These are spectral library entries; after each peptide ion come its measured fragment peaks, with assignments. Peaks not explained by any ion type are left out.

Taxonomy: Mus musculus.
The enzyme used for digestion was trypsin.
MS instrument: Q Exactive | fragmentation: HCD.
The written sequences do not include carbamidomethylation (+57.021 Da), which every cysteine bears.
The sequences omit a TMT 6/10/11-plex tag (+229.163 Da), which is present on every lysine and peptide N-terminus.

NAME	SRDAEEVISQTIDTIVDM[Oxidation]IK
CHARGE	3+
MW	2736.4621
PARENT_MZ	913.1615
|| Ion m/z || I(rel) || annotation ||
|| 101.07 || 9 || imm(Q) ||
|| 187.14 || 23 || internal TI-CO ||
|| 215.14 || 8 || internal TI ||
|| 216.10 || 16 || internal SQ ||
|| 217.08 || 8 || internal DT ||
|| 230.17 || 46 || tag ion ||
|| 294.67 || 16 || b3(2+) ||
|| 312.16 || 11 || internal TID-H2O ||
|| 330.17 || 9 || internal TID ||
|| 376.28 || 100 || y1 ||
|| 394.71 || 13 || b5(2+) ||
|| 459.23 || 77 || b6(2+) ||
|| 489.36 || 43 || y2 ||
|| 508.76 || 51 || b7(2+) ||
|| 565.31 || 39 || b8(2+) ||
|| 572.40 || 82 || y3-CH4SO ||
|| 588.33 || 22 || b3 ||
|| 599.82 || 19 || b9-H2O(2+) ||
|| 600.32 || 19 || b9-H2O(2+)+i ||
|| 608.82 || 22 || b9(2+) ||
|| 636.40 || 26 || y3 ||
|| 663.85 || 25 || b10-H2O(2+) ||
|| 672.85 || 31 || b10(2+) ||
|| 687.42 || 65 || y4-CH4SO ||
|| 714.37 || 55 || b11-H2O(2+) ||
|| 723.38 || 26 || b11(2+) ||
|| 751.42 || 18 || y4 ||
|| 779.92 || 7 || b12(2+) ||
|| 780.42 || 9 || b12(2+)+i ||
|| 786.49 || 61 || y5-CH4SO ||
|| 788.41 || 9 || b5 ||
|| 837.43 || 38 || b13(2+) ||
|| 837.93 || 52 || b13(2+)+i ||
|| 850.49 || 21 || y5 ||
|| 878.95 || 22 || b14-H2O(2+) ||
|| 879.45 || 30 || b14-H2O(2+)+i ||
|| 887.95 || 11 || b14(2+) ||
|| 899.58 || 15 || y6-CH4SO ||
|| 900.43 || 10 || b6-NH3 ||
|| 917.45 || 31 || b6 ||
|| 988.52 || 8 || a7 ||
|| 999.49 || 7 || b7-NH3 ||
|| 1000.62 || 14 || y7-CH4SO ||
|| 1016.52 || 32 || b7 ||
|| 1101.61 || 11 || a8 ||
|| 1115.65 || 14 || y8-CH4SO ||
|| 1129.61 || 17 || b8 ||
|| 1198.62 || 7 || b9-H2O ||
$$$$
Est. probability: 99%